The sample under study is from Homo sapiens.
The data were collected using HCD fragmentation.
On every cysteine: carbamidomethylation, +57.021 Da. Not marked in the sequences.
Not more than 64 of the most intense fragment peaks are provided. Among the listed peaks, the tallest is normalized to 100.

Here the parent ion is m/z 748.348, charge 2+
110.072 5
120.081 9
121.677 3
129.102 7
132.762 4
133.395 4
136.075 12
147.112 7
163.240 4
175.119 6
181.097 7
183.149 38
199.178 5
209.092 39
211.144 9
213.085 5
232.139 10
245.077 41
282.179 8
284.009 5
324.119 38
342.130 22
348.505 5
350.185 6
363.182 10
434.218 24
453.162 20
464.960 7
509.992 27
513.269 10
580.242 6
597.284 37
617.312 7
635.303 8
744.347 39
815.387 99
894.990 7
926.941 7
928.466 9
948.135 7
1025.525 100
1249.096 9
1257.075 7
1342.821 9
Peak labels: 1025.525 y9; 815.387 y7; 245.077 internal-DE; 744.347 y6; 209.092 b2-H2O; 183.149 internal-PI-CO; 324.119 b3-H2O; 597.284 y5; 434.218 y4; 342.130 b3; 453.162 b4-H2O; 136.075 immonium Y; 363.182 y3; 513.269 y9^2+; 232.139 y2; 211.144 internal-PI; 928.466 y8; 120.081 immonium F; 635.303 y11^2+; 175.119 y1; 213.085 internal-PD
Putative peptide: EPDEPIAFYAMGR, probability 0.99
Theoretical neutral mass: 1494.6813 Da
Protein match: SH2 domain-containing protein 2A (SH2D2A, Q9NP31)
Location: 282-294
Precursor neutral mass: 1494.681 Da
Stretches of unproven order: E1-P2